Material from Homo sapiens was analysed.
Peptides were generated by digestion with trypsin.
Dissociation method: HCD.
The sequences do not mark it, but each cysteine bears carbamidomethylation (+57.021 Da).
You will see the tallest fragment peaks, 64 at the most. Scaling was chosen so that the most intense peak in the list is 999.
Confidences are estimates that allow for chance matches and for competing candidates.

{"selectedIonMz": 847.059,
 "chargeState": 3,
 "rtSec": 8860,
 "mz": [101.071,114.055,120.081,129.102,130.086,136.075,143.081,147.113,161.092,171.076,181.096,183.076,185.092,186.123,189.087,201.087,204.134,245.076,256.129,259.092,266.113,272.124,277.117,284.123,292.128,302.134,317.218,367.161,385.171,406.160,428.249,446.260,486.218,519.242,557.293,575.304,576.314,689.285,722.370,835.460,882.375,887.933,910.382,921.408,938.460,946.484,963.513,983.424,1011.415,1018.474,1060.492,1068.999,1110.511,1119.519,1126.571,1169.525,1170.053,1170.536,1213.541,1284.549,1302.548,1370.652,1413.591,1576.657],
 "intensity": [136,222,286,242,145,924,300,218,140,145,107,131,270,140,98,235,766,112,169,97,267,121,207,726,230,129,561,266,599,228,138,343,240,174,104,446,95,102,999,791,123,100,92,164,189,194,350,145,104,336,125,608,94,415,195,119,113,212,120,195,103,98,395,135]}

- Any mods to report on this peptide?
  Yes, namely acetylation on the N-terminus.

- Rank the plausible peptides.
  (ac)-ASTTTCTRFTDEYQLFEELGK (very high)

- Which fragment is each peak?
  y1 +K at 147.113; y2 +G at 204.134; y3 +L at 317.218; y4 +E at 446.260; y5 +E at 575.304; y6 +F at 722.370; y7 +L at 835.460; y8 +Q at 963.513; y9 +Y at 1126.571; y11 +DE at 1370.652; y14²⁺ +RFT at 887.933; y15²⁺ +T at 938.460; y16²⁺ +C at 1018.474; y17²⁺ +T at 1068.999; y18²⁺ +T at 1119.519; y19²⁺ +T at 1170.053; b1 +(ac)-A at 114.055; b2 +S at 201.087; b3 +T at 302.134; b8 at 921.408; b10 +FT at 1169.525; b11 +D at 1284.549; b12 +E at 1413.591; b13 +Y at 1576.657; y1-H2O at 129.102; y1-NH3 at 130.086; y2-H2O at 186.123; y4-H2O at 428.249; y5-H2O at 557.293; y8-NH3 at 946.484; y17-NH3²⁺ at 1060.492; y18-H2O²⁺ at 1110.511; b2-H2O at 183.076; b3-H2O at 284.123; b4-H2O at 385.171; b5-H2O at 486.218; internal ST-CO at 161.092; internal ST-H2O at 171.076; internal ST at 189.087; internal DE at 245.076; internal EE at 259.092; internal FE at 277.117; internal YQ at 292.128; internal FEE at 406.160; internal LFEE at 519.242; imm Q at 101.071; imm F at 120.081; imm Y at 136.075